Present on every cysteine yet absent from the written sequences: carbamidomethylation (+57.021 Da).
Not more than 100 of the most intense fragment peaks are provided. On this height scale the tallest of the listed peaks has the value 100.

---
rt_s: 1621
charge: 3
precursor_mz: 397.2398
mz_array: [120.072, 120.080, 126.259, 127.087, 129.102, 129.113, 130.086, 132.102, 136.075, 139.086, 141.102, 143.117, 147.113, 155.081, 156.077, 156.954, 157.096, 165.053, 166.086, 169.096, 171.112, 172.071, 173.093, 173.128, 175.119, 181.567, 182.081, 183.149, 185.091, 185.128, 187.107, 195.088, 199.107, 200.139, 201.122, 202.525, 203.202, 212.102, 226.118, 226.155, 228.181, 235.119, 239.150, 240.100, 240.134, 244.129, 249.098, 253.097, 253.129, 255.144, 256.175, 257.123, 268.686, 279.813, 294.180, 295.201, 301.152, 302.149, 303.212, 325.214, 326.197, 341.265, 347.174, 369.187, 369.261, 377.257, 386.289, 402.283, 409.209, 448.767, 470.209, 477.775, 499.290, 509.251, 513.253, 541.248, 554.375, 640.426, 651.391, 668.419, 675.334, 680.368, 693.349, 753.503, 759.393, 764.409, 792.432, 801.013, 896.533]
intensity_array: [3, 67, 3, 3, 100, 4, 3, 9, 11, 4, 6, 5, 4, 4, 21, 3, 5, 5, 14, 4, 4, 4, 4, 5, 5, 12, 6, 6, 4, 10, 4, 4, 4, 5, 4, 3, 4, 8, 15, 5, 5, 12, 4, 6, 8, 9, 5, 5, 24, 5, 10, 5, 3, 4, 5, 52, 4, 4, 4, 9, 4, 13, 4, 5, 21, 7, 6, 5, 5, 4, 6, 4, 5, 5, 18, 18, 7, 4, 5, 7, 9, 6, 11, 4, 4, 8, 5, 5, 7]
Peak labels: 120.080 [b2-NH3(2+)], 129.113 [a1], 166.086 [y1], 228.181 [a2], 239.150 [b2-NH3], 256.175 [b2], 268.686 [b5-H2O(2+)], 294.180 [y2], 326.197 [b6-NH3(2+)], 341.265 [a3], 369.261 [b3], 409.209 [y3], 448.767 [b8(2+)], 554.375 [b5], 640.426 [a6], 651.391 [b6-NH3], 668.419 [b6], 693.349 [y6], 896.533 [b8]
Possible identities:
- RVIKGNIDKF [firm, 99%]
Elemental formula: C54H92N16O14 | Calculated monoisotopic mass: 1188.6979 Da | Mass error: -0.3 ppm | Bond coverage: 8 of 9 | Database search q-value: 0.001 | Protein: H(+)/Cl(-) exchange transporter 7 (CLCN7, P51798) | Species: Homo sapiens | Residues whose order the peaks leave open: R1-V2

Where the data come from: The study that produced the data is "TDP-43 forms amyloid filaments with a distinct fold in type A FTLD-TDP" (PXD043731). The sample originates from Homo sapiens. Protein cleavage by chymotrypsin. Acquisition details: instrument Orbitrap Eclipse, fragmentation HCD.